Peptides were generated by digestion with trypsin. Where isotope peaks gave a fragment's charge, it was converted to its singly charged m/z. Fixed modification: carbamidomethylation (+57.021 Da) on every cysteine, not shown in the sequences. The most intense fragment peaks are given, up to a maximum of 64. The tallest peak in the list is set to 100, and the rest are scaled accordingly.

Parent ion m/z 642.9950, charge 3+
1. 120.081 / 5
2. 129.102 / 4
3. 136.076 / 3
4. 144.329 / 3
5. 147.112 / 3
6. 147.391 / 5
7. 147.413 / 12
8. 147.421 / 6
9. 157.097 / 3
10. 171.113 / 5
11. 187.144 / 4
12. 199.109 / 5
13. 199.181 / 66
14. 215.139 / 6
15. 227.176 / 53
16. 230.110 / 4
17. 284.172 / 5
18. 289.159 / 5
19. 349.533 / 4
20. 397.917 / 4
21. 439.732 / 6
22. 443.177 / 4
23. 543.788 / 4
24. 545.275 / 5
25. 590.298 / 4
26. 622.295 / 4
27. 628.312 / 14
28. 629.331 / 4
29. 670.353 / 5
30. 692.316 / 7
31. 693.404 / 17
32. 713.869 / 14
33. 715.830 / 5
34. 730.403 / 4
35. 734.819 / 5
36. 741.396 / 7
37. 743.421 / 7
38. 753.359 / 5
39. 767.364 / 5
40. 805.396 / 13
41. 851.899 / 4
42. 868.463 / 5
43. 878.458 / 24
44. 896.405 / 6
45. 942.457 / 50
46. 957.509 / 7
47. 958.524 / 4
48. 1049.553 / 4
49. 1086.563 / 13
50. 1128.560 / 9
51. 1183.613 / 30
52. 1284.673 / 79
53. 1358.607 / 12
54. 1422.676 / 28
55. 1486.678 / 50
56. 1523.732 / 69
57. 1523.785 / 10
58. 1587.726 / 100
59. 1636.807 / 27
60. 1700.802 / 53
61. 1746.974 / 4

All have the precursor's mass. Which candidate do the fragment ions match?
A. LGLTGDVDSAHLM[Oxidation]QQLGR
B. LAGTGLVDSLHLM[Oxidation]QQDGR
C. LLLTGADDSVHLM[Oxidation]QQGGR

Choice C, LLLTGADDSVHLM[Oxidation]QQGGR.

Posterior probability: 99%
Interpreted peaks:
- 1587.726: y15
- 199.181: a2
- 227.176: b2
- 1700.802: y16
- 942.457: y8
- 1486.678: y14
- 1422.676: y14-CH4SO
- 1636.807: y16-CH4SO
- 878.458: y8-CH4SO
- 628.312: y6-CH4SO
- 805.396: y7
- 1358.607: y12
- 1128.560: y10
- 741.396: y7-CH4SO
- 692.316: y6
- 215.139: internal LT
- 289.159: y3
- 545.275: y5
- 622.295: y11++
- 590.298: y11-CH4SO++
- 187.144: internal LT-CO